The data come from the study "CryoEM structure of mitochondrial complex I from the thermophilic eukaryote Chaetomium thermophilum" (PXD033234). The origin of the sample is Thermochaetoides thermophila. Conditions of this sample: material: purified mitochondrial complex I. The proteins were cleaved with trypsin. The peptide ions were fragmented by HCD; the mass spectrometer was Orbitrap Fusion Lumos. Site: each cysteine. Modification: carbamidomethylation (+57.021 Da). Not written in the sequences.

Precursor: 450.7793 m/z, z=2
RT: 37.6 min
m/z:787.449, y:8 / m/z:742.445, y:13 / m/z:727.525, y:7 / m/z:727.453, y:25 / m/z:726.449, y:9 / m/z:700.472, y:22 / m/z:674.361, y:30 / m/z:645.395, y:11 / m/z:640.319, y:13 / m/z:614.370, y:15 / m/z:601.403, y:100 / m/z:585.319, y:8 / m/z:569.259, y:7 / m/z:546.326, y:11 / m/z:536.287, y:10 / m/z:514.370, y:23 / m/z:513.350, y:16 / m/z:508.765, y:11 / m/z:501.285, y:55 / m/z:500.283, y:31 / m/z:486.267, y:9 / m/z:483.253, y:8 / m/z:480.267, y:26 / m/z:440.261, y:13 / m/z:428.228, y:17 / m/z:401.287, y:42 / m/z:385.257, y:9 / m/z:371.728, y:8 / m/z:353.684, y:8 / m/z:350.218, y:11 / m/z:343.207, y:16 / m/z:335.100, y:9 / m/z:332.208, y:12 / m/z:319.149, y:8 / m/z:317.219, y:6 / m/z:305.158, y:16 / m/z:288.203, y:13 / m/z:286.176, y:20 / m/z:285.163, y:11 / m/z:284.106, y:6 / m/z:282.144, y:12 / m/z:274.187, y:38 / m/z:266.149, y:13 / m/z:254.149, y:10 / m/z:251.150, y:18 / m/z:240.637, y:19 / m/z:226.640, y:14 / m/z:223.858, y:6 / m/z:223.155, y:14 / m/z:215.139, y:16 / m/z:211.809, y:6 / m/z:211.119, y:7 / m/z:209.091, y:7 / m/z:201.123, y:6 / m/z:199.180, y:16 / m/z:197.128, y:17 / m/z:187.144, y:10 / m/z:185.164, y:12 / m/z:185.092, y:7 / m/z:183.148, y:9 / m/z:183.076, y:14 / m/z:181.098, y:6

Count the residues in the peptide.
Number of residues: 8.

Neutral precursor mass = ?
The value is 899.544 Da, the product of (m/z − 1.00728) and 2.

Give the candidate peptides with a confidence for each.
EAVSILIR
Estimated confidence: 0.99
Also possible: none in contention

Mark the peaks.
183.076: b2-H2O, 282.144: b3-H2O, 288.203: y2, 401.287: y3, 514.370: y4, 601.403: y5, 700.472: y6

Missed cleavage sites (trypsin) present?
No site was missed.

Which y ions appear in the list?
y2, y3, y4, y5 and y6.

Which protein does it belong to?
leucine--tRNA ligase (CTHT_0067600, G0SGU5, Chaetomium thermophilum), residues 829 to 836.